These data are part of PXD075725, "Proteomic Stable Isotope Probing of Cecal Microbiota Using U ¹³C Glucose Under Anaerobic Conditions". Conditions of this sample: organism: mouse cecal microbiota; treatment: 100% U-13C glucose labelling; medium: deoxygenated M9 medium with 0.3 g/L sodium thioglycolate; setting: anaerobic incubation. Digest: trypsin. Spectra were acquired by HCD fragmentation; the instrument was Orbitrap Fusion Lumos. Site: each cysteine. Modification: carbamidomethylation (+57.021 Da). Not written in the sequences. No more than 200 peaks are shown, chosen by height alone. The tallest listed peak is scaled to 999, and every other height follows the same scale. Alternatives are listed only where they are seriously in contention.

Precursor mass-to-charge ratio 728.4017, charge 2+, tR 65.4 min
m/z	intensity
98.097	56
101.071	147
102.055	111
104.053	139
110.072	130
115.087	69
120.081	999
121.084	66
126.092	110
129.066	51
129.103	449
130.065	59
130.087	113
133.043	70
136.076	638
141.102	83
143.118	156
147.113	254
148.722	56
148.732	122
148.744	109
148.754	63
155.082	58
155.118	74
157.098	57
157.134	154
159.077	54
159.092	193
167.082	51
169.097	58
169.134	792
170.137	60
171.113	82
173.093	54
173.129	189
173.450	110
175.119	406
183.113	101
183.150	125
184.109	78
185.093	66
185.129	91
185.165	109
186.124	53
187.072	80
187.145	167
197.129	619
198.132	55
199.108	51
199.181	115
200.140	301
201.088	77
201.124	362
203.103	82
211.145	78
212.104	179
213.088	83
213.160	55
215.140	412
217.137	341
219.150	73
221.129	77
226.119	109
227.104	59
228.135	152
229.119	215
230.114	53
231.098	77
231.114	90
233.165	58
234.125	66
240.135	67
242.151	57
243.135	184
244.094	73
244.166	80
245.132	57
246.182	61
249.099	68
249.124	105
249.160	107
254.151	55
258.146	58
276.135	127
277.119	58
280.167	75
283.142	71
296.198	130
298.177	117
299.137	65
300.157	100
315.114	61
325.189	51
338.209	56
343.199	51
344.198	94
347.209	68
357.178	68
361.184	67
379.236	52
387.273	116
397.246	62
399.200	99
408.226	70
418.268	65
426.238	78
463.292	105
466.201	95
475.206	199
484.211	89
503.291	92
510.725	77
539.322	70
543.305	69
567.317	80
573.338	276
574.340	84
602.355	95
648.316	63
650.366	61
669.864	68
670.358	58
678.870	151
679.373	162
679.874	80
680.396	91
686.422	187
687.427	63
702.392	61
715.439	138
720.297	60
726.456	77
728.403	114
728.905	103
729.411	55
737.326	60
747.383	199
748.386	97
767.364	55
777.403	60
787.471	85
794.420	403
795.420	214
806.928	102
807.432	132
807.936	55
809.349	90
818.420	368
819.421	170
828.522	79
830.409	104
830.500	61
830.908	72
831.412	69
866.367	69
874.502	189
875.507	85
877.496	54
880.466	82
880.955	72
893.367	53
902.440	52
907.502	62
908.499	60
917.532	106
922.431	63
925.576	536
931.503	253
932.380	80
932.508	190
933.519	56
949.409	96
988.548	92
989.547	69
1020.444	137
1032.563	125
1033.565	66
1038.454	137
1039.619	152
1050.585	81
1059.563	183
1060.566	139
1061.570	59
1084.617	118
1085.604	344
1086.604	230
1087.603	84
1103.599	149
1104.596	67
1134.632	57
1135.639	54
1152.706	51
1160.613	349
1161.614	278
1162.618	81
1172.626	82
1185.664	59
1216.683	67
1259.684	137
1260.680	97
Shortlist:
* VPVTQLASWIGER 99%
Modifications: none; Molecular formula: C66H106N18O19; Intensity explained: 27%; Stretches of unproven order: S8-I10, G11-E12
Ion assignments: immonium Q at 101.071, immonium E at 102.055, immonium W at 159.092, a2 at 169.134, a2 M+1 at 170.137, y1 at 175.119, b2 at 197.129, b2 M+1 at 198.132, PVT-H2O internal at 280.167, b3 at 296.198, PVT internal at 298.177, IGE internal at 300.157, TQL-H2O internal at 325.189, TQL internal at 343.199, y3 at 361.184, b4-H2O at 379.236, b4 at 397.246, PVTQ internal at 426.238, PVTQL internal at 539.322, y12-H2O^2+ at 669.864, y12^2+ at 678.870, y12^2+ M+1 at 679.373, y12^2+ M+2 at 679.874, parent^2+ at 728.403, parent^2+ M+1 at 728.905, parent^2+ M+2 at 729.411, y6 at 747.383, y6 M+1 at 748.386, y7 at 818.420, y7 M+1 at 819.421, y8 at 931.503, y8 M+1 at 932.508, y8 M+2 at 933.519, y9 at 1059.563, y9 M+1 at 1060.566, y9 M+2 at 1061.570, b11-H2O at 1134.632, b11-H2O M+1 at 1135.639, y10 at 1160.613, y10 M+1 at 1161.614, y10 M+2 at 1162.618, y11 at 1259.684, y11 M+1 at 1260.680